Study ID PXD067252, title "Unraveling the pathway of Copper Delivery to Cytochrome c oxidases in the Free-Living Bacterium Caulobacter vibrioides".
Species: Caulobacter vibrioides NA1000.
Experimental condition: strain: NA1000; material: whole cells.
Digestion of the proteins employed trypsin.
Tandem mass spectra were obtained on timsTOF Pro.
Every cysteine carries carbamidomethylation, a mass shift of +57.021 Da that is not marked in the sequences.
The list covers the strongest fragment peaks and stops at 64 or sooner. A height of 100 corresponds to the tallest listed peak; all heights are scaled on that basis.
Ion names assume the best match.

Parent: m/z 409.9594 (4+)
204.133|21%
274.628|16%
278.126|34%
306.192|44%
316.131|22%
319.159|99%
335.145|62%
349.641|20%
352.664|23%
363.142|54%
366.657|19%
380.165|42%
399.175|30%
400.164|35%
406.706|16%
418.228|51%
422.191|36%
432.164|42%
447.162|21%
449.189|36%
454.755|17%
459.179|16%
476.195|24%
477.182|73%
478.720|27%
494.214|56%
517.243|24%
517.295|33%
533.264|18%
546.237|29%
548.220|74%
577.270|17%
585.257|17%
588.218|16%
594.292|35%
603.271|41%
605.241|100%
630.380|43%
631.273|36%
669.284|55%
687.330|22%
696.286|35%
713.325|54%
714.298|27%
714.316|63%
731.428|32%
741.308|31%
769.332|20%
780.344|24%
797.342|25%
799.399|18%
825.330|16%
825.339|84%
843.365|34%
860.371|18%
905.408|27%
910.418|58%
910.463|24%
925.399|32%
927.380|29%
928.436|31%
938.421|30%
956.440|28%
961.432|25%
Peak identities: {"y2": 204.13, "b3-NH3": 316.13, "y3": 319.16, "y4": 418.23, "y5": 517.30, "y6": 630.38, "y7": 731.43, "b8": 769.33}
Candidate peptides:
* FQGGHNAGHTLVVDGK [0.90]
Chemical formula: C71H109N23O22; Calculated mass: 1635.8118 Da; Precursor error: -2.0 ppm; Intensity explained: 14%; Backbone bonds with an ion: 7 of 15; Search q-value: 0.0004; Protein's organism: Caulobacter vibrioides; Measured neutral mass: 1635.808 Da